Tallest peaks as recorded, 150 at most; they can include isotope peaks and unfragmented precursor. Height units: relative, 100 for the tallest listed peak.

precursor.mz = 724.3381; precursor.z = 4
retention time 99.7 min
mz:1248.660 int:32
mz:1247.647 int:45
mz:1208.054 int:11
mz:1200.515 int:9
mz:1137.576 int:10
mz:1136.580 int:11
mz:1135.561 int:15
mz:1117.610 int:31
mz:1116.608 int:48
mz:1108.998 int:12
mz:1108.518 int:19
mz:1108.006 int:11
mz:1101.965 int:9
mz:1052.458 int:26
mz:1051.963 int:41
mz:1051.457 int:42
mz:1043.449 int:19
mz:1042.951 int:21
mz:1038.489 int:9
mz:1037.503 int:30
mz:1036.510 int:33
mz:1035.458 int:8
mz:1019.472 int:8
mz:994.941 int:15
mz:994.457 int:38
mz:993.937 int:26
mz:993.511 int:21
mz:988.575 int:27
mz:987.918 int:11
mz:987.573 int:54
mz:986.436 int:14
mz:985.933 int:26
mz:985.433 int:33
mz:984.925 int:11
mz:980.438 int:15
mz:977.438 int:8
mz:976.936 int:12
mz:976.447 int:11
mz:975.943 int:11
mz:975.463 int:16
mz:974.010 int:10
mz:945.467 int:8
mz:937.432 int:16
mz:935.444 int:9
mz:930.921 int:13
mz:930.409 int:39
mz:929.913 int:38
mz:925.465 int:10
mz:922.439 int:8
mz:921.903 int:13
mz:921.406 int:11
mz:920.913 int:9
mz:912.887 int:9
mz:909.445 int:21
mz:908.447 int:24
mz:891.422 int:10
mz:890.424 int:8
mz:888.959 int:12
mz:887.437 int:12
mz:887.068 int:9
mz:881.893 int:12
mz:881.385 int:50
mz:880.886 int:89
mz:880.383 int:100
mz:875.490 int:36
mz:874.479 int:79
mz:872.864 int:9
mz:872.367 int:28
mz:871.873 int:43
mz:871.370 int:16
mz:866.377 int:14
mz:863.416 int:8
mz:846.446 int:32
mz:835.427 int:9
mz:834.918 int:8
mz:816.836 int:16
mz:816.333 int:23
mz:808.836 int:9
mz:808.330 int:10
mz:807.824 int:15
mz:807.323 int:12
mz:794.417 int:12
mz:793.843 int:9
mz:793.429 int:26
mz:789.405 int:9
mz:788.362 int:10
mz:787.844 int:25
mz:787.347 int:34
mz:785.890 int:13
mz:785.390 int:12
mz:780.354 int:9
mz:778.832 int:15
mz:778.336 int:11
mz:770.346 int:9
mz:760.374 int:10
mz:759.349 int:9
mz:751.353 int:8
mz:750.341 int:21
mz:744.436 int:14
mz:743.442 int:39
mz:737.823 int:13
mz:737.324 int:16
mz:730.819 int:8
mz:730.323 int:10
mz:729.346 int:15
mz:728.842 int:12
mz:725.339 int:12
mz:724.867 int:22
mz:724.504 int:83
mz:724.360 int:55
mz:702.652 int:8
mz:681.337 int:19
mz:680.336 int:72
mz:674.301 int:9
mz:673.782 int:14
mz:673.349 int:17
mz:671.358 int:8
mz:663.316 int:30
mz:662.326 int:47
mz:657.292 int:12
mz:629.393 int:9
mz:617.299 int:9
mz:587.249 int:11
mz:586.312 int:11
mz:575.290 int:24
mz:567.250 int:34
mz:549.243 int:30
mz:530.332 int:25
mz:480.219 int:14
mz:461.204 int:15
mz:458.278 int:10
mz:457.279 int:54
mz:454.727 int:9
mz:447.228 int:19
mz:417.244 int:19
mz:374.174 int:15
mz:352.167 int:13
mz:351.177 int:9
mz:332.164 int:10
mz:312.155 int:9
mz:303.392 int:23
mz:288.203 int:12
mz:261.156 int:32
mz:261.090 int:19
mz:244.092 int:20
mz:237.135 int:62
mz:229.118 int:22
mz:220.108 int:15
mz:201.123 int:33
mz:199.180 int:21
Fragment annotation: 261.156 (y2 +NK) | 457.279 (y4 +PV) | 586.312 (y5 +E) | 673.349 (y6 +S) | 945.467 (y9 +ASN) | 673.782 (y12++ +FSE(ca)) | 730.323 (y13++ +I) | 787.347 (y14++ +N) | 880.383 (y15++ +W) | 929.913 (y16++ +V) | 993.937 (y17++ +Q) | 1051.457 (y18++ +D) | 1108.006 (y19++ +L) | 1208.054 (y21++ +SI) | 237.135 (b2 +VH) | 351.177 (b3 +N) | 480.219 (b4 +E) | 567.250 (b5 +S) | 680.336 (b6 +I) | 793.429 (b7 +L) | 908.447 (b8 +D) | 454.727 (b8++) | 1036.510 (b9 +Q) | 1135.561 (b10 +V) | 778.336 (y14-H2O++) | 778.832 (y14-NH3++) | 871.370 (y15-H2O++) | 871.873 (y15-NH3++) | 920.913 (y16-H2O++) | 984.925 (y17-H2O++) | 985.433 (y17-NH3++) | 1042.951 (y18-NH3++) | 549.243 (b5-H2O) | 662.326 (b6-H2O) | 663.316 (b6-NH3) | 332.164 (b6-NH3++) | 890.424 (b8-H2O) | 891.422 (b8-NH3) | 1019.472 (b9-NH3) | 201.123 (int SI) | 229.118 (int LD) | 244.092 (int NE) | 458.278 (y4 13C) | 681.337 (b6 13C) | 730.819 (y13++ 13C) | 787.844 (y14++ 13C) | 872.367 (y15-NH3++ 13C) | 872.864 (y15-NH3++ 13C2) | 880.886 (y15++ 13C) | 881.385 (y15++ 13C2) | 881.893 (y15++ 13C3) | 909.445 (b8 13C) | 921.406 (y16-H2O++ 13C) | 921.903 (y16-H2O++ 13C2) | 930.409 (y16++ 13C) | 985.933 (y17-NH3++ 13C) | 986.436 (y17-NH3++ 13C2) | 1043.449 (y18-NH3++ 13C) | 1051.963 (y18++ 13C) | 1052.458 (y18++ 13C2) | 1108.518 (y19++ 13C)
Call: VHNESILDQVWNIFSEASNSEPVNK with a calcium ion in place of two protons (+37.947 Da) (unlocalised) [good, 90%]
From protein: Cell growth-regulating nucleolar protein (LYAR, Q9NX58) | Precursor neutral mass: 2893.323 Da

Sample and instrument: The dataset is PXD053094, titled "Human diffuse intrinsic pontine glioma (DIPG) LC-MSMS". The sample material stems from Homo sapiens. Sample conditions: material: anti-Flag immunoprecipitate from whole-cell lysate; extract: Flag affinity pull-down, SDS-PAGE gel bands. The digest was prepared with trypsin. Fragmentation by HCD; spectra measured on Q Exactive HF.